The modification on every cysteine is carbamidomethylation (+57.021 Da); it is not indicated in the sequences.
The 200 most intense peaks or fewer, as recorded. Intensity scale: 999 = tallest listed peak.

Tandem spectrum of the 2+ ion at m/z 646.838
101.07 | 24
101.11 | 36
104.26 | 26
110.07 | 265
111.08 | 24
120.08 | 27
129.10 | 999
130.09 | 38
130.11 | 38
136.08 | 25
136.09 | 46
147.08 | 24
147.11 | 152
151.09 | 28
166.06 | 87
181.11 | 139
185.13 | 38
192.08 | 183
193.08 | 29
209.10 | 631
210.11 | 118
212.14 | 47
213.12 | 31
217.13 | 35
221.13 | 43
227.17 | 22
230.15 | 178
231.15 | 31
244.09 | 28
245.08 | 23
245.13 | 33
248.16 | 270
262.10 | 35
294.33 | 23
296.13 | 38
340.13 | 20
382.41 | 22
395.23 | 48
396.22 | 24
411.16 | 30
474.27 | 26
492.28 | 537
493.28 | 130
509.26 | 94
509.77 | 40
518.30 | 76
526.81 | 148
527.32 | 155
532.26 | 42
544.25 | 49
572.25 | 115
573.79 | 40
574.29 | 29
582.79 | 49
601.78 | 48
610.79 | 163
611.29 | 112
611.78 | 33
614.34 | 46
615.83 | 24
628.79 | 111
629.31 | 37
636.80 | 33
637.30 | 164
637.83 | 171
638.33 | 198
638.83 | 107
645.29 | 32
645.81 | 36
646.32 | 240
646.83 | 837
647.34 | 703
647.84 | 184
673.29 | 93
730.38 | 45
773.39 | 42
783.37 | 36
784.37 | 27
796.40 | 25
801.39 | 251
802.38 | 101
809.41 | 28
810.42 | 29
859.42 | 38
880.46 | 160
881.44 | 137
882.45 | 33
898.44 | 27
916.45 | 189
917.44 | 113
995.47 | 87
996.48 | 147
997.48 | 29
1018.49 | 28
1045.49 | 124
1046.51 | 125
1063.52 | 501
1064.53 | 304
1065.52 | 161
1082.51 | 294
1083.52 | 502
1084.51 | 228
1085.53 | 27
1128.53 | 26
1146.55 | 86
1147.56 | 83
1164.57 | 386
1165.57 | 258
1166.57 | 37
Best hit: KTFGETHPFTK, 99%
Modified residues: none; Chemical formula: C60H89N15O17; Calculated mass: 1291.6561 Da; Species: Homo sapiens; Observed mass: 1291.661 Da; Residues the ladder does not order: T6-H7
Assigned peaks: y1 at 147.11, y2 at 248.16, y3 at 395.23, y4 at 492.28, y6 at 730.38, y7 at 859.42, y8 at 916.45, y9 at 1063.52, y9^2+ at 532.26, y10 at 1164.57, y10^2+ at 582.79, b2 at 230.15, b7 at 801.39, b8 at 898.44, b9 at 1045.49, b10 at 1146.55, b10^2+ at 573.79, y1-H2O at 129.10, y1-NH3 at 130.09, y4-H2O at 474.27, b2-H2O at 212.14, b2-NH3 at 213.12, b7-H2O at 783.37, b10-H2O at 1128.53, a1 at 101.11, a7 at 773.39, precursor-H2O^2+ at 637.83, precursor-NH3^2+ at 638.33, precursor^2+ at 646.83, internal-PF-CO at 217.13, internal-PF at 245.13, imm. H at 110.07, imm. F at 120.08, imm. H M+1 at 111.08, y1-H2O M+1 at 130.11, b2 M+1 at 231.15, y4 M+1 at 493.28, b10^2+ M+1 at 574.29, precursor^2+ M+1 at 647.34, precursor^2+ M+2 at 647.84, b7-H2O M+1 at 784.37, y8 M+1 at 917.44, y9 M+1 at 1064.53, b10 M+1 at 1147.56, y10 M+1 at 1165.57, y10 M+2 at 1166.57

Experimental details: Biological source: Homo sapiens. Sample details: strain: SUP-B15; material: cells; extract: HLA class I bound peptides (immunoprecipitation); method: Q Exactive. Fragment ions were generated by HCD.